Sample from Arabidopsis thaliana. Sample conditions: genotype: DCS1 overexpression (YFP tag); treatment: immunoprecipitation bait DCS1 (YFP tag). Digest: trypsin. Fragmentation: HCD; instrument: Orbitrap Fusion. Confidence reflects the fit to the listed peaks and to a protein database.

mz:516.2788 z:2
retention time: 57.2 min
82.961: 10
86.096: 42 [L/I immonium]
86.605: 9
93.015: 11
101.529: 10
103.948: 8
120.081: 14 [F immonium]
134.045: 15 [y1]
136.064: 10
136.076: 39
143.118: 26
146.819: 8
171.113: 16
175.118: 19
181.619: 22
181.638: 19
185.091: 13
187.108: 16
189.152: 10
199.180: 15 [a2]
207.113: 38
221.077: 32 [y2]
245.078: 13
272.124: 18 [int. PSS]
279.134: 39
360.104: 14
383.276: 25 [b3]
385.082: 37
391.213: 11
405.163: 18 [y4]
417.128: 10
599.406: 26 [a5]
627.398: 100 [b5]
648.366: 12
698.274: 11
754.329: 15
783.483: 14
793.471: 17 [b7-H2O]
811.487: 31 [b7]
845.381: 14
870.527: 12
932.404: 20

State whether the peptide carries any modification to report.
None.

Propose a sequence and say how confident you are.
LLRPFPSSD - very likely, 95%

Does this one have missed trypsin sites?
No, none.